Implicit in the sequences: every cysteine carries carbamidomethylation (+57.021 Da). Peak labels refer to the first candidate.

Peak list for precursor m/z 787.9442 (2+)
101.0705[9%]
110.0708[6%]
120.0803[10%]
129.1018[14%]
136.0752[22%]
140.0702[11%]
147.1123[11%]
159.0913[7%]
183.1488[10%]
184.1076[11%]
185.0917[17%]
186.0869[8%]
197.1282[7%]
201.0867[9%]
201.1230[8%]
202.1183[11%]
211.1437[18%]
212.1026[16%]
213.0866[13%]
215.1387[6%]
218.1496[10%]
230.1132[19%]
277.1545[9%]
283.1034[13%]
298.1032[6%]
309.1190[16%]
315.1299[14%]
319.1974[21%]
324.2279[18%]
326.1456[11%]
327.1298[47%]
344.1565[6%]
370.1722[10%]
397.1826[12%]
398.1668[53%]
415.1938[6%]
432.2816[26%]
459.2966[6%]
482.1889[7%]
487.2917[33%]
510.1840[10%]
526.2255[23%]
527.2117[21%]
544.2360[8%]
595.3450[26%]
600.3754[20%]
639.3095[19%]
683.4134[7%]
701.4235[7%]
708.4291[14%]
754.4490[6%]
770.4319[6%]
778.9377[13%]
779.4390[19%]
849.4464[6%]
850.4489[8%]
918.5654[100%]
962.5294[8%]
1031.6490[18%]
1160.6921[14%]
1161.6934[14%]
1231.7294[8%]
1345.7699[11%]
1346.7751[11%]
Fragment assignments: nothing assigned
Likeliest peptide: unidentified
Observed mass: 1573.874 Da

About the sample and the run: Sample source (organism): Prevotella intermedia ATCC 25611 = DSM 20706. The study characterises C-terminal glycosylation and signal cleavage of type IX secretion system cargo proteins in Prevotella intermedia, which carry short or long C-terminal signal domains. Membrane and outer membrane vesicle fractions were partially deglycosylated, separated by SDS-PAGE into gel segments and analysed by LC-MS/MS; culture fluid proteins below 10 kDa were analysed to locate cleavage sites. Conditions of this sample: strain: ATCC 25611; medium: brain-heart infusion and tryptic soy broth with hemin, vitamin K and cysteine; time: 24 h growth. The proteins were cleaved with trypsin. The instrument used was Orbitrap Fusion Lumos.